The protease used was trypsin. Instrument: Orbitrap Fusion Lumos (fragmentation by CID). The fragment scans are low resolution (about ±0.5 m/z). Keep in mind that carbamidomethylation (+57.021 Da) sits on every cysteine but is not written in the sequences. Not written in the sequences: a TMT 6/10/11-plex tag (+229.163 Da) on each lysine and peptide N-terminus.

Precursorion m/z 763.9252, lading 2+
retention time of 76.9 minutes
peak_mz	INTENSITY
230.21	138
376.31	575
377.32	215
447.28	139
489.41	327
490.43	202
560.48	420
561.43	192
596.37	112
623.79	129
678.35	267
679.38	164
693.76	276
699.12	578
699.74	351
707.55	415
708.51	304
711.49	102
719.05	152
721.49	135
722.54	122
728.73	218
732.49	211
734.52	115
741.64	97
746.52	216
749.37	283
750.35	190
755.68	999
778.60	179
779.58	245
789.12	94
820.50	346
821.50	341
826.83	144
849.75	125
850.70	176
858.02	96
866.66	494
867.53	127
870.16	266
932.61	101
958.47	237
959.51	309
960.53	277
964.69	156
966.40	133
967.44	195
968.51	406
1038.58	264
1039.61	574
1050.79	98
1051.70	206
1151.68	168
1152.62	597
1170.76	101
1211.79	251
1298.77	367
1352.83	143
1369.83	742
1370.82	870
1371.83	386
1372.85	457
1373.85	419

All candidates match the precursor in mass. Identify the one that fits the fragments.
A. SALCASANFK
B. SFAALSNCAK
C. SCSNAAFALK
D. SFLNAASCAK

Candidate C, SCSNAAFALK. Series b and y, matched ions: 5 for A, 5 for B, 13 for C and 3 for D.

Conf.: high
Interpreted peaks: 376.31: y1, 560.48: y3, 707.55: y4, 820.50: b6, 489.41: y2, 749.37: b5, 678.35: b4, 1038.58: b8, 967.44: b7, 561.43: y3+i, 778.60: y5, 1151.68: b9, 1050.79: y8